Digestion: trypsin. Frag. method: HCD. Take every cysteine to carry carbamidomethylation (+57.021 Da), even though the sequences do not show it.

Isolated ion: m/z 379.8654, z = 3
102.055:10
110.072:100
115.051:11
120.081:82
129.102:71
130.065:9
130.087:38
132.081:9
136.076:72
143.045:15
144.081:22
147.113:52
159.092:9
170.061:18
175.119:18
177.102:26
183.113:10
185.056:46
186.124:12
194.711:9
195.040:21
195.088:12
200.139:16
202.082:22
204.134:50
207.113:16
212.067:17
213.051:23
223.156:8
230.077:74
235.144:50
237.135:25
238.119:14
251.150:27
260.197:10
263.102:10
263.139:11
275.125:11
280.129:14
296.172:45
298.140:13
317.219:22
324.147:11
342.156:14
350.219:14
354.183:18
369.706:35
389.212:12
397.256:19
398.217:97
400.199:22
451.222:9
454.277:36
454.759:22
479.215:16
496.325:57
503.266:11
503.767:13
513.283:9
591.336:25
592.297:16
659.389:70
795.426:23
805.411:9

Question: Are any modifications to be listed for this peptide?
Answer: None to report.

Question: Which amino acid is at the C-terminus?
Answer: The residue is lysine (K).

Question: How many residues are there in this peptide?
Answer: Residue count: 10.

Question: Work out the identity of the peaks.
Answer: y1 +K 147.11, y2 +G 204.13, y3 +L 317.22, y4 +H 454.28, y5 +H 591.34, y5^2 296.17, y6^2 +F 369.71, y7 +G 795.43, y7^2 398.22, y8^2 +I 454.76, b2 +DN 230.08, y1-18 129.10, y1-17 130.09, y2-18 186.12, y9-17^2 503.27, b2-18 212.07, b2-17 213.05, a2 202.08, internal HL-28 223.16, internal HL 251.15, internal HH 275.13, internal GFH 342.16, internal GFHH 479.22, H immonium 110.07, F immonium 120.08, y9-17^2 isotope 503.77

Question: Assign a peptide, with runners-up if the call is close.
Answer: DNIGFHHLGK
Est. probability: 99%
Not ruled out: none close

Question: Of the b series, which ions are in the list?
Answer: b2.

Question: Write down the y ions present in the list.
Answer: y1, y2, y3, y4, y5, y6, y7 and y8.